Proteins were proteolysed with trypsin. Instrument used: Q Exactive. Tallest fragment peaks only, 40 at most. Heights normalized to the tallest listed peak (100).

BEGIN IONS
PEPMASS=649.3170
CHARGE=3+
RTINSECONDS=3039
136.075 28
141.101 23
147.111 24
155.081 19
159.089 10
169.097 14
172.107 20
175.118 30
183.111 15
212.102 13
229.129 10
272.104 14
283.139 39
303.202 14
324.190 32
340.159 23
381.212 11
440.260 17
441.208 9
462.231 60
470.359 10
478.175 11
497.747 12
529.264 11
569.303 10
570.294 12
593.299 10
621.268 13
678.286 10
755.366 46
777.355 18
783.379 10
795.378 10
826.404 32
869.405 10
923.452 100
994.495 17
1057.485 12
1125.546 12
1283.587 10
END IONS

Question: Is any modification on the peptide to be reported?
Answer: Yes, the following: cyclisation to pyroglutamate on the N-terminus.

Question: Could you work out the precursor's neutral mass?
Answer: 1944.929 Da, obtained as 3 × (m/z − 1.00728).

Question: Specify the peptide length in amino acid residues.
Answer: It contains 20 residues.

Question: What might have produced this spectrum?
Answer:
* [Gln->pyro-Glu]-QVLGPGQGTMAPAGEEHGVK - confident, 99%

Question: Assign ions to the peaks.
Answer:
internal-AP-CO 141.10
y1 147.11
internal-GP 155.08
internal-AP 169.10
a2 183.11
internal-GPG 212.10
internal-PGQ 283.14
y3 303.20
b3 324.19
internal-GPGQ 340.16
b4 381.21
y4 440.26
internal-PGQGT 441.21
y9^2 462.23
y10^2 497.75
y5 569.30
y7 755.37
y16^2 783.38
y8 826.40
y9 923.45
y10 994.50
y11 1125.55
y13 1283.59

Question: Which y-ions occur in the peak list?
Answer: y1, y3, y4, y5, y7, y8, y9, y10, y11, y13 and y16.

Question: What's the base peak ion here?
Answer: The identity of the m/z 923.452 peak is y9: the last 9 residues (PAGEEHGVK), charge 1+.

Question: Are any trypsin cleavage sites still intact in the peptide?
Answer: Zero missed sites.